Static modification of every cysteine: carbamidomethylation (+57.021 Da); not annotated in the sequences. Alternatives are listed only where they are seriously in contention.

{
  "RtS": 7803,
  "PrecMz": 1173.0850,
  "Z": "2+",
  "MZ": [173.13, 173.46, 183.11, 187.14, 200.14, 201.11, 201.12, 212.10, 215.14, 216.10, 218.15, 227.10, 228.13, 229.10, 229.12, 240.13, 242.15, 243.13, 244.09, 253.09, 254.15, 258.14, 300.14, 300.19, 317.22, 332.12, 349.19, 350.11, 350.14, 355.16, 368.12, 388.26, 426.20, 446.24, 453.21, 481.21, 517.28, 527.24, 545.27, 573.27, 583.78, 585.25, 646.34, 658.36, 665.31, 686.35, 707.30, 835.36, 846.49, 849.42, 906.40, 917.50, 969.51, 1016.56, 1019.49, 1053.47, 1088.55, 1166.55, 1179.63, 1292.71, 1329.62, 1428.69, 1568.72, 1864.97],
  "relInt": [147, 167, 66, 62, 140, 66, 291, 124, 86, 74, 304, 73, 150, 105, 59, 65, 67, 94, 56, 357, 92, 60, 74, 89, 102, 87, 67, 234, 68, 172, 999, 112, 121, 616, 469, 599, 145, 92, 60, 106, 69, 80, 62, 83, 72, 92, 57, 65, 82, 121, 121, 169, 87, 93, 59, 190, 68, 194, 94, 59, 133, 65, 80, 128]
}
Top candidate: HDDIPEQAFLYVGTIEEAVAK (high)
Chemical formula: C106H161N25O35
Precursor error: -1.4 ppm
Matched intensity: 68%
Backbone bonds with an ion: 14 of 20
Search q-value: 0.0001
Protein: ATP synthase subunit beta (atpD, Q8RGE2)
Species: Fusobacterium nucleatum
Measured neutral mass: 2344.155 Da
Order taken from the database: H1-D2, P5-E6, G13-I15, A20-K21
Fragment matches:
368.12: b(3)
481.21: b(4)
453.21: a(4)
253.09: b(2)
218.15: y(2)
201.12: y(2)-17
350.11: b(3)-18
1166.55: b(10)
1053.47: b(9)
355.16: internal-PEQ
917.50: y(9)
200.14: y(2)-18
1329.62: b(11)
1864.97: y(17)
906.40: b(8)
426.20: internal-PEQA
388.26: y(4)
573.27: internal-PEQAF
317.22: y(3)
243.13: internal-IE
1179.63: y(11)
1016.56: y(10)
686.35: internal-PEQAFL
300.19: y(3)-17
215.14: internal-TI
227.10: internal-PE
665.31: b(11)^2
583.78: b(10)^2
242.15: internal-AVA
240.13: internal-VGT-18
1428.69: b(12)
835.36: b(7)
187.14: internal-TI-28
646.34: y(6)
258.14: internal-VGT
229.12: internal-DI
1292.71: y(12)
707.30: b(6)

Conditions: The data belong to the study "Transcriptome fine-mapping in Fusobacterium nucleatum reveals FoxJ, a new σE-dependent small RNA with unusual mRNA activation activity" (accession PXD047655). Sampled organism(s): Fusobacterium nucleatum subsp. nucleatum ATCC 23726. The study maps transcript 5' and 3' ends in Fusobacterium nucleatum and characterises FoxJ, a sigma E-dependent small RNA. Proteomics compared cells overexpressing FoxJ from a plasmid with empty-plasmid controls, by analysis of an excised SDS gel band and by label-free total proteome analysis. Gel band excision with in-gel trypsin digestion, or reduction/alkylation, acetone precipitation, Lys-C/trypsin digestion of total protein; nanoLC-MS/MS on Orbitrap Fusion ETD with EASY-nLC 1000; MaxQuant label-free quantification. Protease for the digest: trypsin. These are HCD spectra acquired on Orbitrap Fusion.